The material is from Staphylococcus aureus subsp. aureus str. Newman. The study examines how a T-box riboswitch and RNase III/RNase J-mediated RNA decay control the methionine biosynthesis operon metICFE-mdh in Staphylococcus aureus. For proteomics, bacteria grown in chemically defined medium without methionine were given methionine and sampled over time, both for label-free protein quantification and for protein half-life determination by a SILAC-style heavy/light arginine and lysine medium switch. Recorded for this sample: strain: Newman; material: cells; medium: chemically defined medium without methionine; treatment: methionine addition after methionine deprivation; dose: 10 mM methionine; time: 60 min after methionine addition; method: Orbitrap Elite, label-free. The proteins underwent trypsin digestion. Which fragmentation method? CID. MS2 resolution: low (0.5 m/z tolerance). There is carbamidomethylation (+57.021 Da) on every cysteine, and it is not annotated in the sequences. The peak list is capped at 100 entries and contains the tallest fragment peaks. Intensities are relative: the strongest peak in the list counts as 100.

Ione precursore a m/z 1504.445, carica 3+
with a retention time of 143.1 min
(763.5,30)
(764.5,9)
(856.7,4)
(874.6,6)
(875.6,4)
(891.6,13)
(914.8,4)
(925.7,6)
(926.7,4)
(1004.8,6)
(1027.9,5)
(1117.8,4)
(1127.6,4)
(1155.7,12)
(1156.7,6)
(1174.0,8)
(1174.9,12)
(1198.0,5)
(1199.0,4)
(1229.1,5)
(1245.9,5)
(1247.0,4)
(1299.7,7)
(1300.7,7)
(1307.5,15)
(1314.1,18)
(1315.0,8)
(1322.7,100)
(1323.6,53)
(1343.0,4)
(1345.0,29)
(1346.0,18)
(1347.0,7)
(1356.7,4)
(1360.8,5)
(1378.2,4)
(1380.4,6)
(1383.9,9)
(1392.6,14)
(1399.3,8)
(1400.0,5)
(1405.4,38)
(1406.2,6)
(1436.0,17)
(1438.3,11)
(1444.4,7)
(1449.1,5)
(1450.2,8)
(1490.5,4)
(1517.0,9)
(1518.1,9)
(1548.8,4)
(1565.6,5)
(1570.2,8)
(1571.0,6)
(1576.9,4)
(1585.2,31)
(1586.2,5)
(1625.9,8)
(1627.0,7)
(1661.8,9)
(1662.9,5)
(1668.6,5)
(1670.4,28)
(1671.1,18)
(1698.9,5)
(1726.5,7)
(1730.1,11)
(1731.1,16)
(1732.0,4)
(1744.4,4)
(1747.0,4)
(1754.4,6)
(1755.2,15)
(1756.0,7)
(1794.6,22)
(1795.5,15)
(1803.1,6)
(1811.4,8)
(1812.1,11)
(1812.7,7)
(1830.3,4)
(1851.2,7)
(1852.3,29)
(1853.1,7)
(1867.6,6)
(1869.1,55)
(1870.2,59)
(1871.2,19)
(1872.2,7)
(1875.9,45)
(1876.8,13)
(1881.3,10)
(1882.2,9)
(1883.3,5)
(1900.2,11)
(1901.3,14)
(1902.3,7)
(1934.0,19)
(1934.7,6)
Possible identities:
1. ISVPIHYDTFPLIEQDPQQFKDAVNVGDVQILKPGESVQF	high, 90%
Share of listed intensity explained: 29%
Backbone bonds with an ion: 13 of 39
Organism: Staphylococcus aureus
Residues the ladder does not order: I1-D8, T9-L12, I13-E14, Q15-D16, P17-D22, A23-V24, N25-V26, G27-D28, P34-F40
Assigned peaks: 763.5 (y7+), 764.5 (y7+ M+1), 891.6 (y8+), 925.7 (b8+), 926.7 (b8+ M+1), 1004.8 (y9+), 1117.8 (y10+), 1155.7 (b10-H2O+), 1156.7 (b10-H2O+ M+1), 1245.9 (y11+), 1247.0 (y11+ M+1), 1345.0 (y12+), 1346.0 (y12+ M+1), 1383.9 (b12+), 1517.0 (y14+), 1518.1 (b27-H2O++), 1625.9 (b14+), 1627.0 (b14+ M+1), 1730.1 (y16+), 1811.4 (b32++), 1812.1 (y17-NH3+), 1869.1 (b16+), 1870.2 (b16+ M+1), 1900.2 (y18+), 1901.3 (y18+ M+1)